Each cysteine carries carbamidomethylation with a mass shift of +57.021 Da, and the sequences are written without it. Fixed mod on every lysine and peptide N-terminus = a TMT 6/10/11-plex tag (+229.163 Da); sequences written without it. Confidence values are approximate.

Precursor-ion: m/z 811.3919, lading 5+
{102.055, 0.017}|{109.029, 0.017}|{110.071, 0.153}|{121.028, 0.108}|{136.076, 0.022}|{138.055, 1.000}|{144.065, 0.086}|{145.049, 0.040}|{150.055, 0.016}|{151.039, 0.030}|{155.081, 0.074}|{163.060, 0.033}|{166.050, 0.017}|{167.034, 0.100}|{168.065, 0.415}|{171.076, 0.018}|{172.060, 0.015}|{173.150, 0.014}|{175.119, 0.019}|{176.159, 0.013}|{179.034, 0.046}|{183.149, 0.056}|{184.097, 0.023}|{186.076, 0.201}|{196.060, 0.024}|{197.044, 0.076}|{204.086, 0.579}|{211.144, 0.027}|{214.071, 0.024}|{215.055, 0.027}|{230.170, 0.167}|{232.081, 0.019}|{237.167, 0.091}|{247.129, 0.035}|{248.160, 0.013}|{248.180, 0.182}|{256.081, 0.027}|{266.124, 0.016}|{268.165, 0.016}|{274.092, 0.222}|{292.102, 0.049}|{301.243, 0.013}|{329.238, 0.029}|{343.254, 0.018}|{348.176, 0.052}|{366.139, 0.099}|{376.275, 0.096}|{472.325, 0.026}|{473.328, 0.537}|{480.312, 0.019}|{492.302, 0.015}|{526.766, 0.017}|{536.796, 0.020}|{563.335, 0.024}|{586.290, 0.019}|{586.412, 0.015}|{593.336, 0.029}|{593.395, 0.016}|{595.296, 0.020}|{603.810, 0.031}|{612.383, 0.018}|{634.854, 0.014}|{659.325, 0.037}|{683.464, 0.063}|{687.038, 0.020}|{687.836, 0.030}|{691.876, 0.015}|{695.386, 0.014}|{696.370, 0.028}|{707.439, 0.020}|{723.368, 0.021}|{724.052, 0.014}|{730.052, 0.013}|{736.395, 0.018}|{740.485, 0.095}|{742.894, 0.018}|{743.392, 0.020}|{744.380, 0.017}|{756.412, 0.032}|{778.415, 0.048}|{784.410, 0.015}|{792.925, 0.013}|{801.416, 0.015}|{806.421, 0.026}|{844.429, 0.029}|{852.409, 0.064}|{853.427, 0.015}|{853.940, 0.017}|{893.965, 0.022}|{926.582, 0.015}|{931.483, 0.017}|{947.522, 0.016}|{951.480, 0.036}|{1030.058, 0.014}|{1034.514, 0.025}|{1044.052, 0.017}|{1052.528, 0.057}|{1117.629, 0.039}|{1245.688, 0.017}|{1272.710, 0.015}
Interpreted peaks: none
Interpretation: none found
Observed mass: 4051.923 Da

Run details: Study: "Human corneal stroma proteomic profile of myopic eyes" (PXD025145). In terms of species, the sample is from Homo sapiens. Experimental condition: run type: fraction series; material: corneal stroma tissue (surgical lenticule); clinical group: myopia; tmt channels: low myopia (3 pools) and high myopia (3 pools); fraction: fraction 8. Protease used: trypsin. Instrument: Q Exactive (fragmentation by HCD).